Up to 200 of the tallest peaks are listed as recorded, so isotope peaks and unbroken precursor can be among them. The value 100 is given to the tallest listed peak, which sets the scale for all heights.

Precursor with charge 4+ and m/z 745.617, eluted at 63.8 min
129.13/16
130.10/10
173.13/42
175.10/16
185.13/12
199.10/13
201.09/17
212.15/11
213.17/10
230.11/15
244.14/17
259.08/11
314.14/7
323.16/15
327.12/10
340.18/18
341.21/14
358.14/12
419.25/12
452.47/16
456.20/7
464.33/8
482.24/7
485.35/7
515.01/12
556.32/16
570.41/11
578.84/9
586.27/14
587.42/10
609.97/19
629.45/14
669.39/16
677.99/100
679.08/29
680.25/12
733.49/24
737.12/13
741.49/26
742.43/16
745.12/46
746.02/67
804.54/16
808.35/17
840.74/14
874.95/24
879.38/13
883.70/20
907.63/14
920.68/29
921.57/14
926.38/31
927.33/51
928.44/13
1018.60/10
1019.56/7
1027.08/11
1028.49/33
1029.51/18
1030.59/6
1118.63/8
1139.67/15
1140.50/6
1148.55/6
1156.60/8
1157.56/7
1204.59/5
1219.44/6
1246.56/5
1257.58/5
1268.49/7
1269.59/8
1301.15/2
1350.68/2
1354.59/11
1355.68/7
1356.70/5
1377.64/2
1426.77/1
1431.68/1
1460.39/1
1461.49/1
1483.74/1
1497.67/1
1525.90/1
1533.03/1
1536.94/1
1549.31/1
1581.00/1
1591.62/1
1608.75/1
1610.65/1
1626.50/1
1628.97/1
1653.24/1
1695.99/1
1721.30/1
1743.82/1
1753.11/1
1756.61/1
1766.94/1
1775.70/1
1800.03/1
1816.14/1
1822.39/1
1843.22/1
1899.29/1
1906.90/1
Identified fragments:
mz,ion
175.10,y1
419.25,y3
556.32,y4
669.39,y5
927.33,y8
464.33,y8²⁺
1028.49,y9
515.01,y9²⁺
1156.60,y10
578.84,y10²⁺
1257.58,y11
629.45,y11²⁺
1354.59,y12
677.99,y12²⁺
1483.74,y13
1743.82,y15
874.95,y23³⁺
230.11,b2
358.14,b3
1027.08,b18²⁺
733.49,y13-H2O²⁺
212.15,b2-H2O
340.18,b3-H2O
1148.55,b10-NH3
1350.68,b12-NH3
804.54,b14-H2O²⁺
741.49,parent-H2O⁴⁺
928.44,y8 iso1
1029.51,y9 iso1
1157.56,y10 iso1
1355.68,y12 iso1
Peptide candidates:
1. QTQPPKGWLEAMEEPTQTGSNLHMLR [almost certain]
Intensity explained: 42%; Cleavages seen: 13 of 25; From protein: Cullin-associated NEDD8-dissociated protein 2 (CAND2, O75155); Residues: 406-431; Organism: Homo sapiens; Residues the ladder does not order: Q1-T2, P4-A11, M12-E13, G19-N21, M24-L25

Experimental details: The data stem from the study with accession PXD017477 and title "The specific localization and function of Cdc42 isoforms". Sample origin: Homo sapiens. GFP-Trap pull-down from transfected HEK cell lysates, on-bead trypsin/LysC digestion, C18 StageTip desalting; nanoLC C18 50 cm, 100 min gradient, Orbitrap Fusion with HCD and ion-trap MS/MS; Sequest HT/Proteome Discoverer search results (.msf). Conditions of this sample: strain: HEK; material: cell lysate; extract: GFP-Trap immunoprecipitation, on-bead trypsin/LysC digest; time: 2 days after transfection. The proteins were cleaved with trypsin. Spectra were recorded on Orbitrap Fusion using HCD fragmentation. Low-resolution MS/MS; allow 0.5 m/z on fragment masses.